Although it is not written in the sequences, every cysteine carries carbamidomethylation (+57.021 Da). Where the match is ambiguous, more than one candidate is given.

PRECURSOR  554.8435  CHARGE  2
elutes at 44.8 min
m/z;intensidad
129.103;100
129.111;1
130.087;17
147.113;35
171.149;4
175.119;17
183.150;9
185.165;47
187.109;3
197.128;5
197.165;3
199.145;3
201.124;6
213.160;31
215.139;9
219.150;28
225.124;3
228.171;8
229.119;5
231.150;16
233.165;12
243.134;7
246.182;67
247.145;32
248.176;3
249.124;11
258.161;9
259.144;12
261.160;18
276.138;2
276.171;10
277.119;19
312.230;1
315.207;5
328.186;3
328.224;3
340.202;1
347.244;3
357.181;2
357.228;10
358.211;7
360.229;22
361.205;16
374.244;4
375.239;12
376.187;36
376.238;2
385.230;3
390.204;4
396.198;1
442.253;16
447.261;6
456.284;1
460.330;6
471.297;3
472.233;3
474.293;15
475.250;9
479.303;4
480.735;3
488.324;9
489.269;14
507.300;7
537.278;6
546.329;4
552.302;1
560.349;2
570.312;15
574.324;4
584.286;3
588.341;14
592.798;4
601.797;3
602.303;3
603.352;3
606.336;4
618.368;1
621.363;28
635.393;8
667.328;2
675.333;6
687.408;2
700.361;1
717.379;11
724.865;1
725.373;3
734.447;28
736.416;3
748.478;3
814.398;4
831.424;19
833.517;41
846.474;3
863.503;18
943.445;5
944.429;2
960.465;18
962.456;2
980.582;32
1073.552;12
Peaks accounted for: 147.113 -> y1, 246.182 -> y2, 361.205 -> y3, 474.293 -> y4, 621.363 -> y5, 734.447 -> y6, 833.517 -> y7, 980.582 -> y8, 276.171 -> b2, 375.239 -> b3, 488.324 -> b4, 635.393 -> b5, 748.478 -> b6, 863.503 -> b7, 129.103 -> y1-H2O, 130.087 -> y1-NH3, 228.171 -> y2-H2O, 456.284 -> y4-H2O, 603.352 -> y5-H2O, 258.161 -> b2-H2O, 259.144 -> b2-NH3, 357.228 -> b3-H2O, 358.211 -> b3-NH3, 471.297 -> b4-NH3, 618.368 -> b5-NH3, 846.474 -> b7-NH3, 248.176 -> a2, 347.244 -> a3, 460.330 -> a4, 546.329 -> parent-NH3++, 328.186 -> int LDV, 360.229 -> int FVI, 374.244 -> int IFL, 376.187 -> int FLD, 489.269 -> int IFLD, 507.300 -> int FVIF
What it could be:
1. KFVIFLDVK, probability 99%
Modifications: none; Elemental formula: C56H89N11O12; Theoretical neutral mass: 1107.6692 Da; Precursor mass error: +2.9 ppm; Intensity explained: 54%; Cleavages seen: 8 of 8; Protein match: Alpha-crystallin A chain (CRYAA, P02489); Organism: Homo sapiens; Peptide ends: one end was not made by the enzyme

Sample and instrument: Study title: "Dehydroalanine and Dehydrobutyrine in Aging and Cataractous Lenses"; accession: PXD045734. The sample derives from Homo sapiens. Recorded for this sample: material: lens fiber cells; extract: urea-insoluble fraction; lens region: outer nucleus. Enzymatic digestion was performed using trypsin. Spectra were recorded on Q Exactive using HCD fragmentation.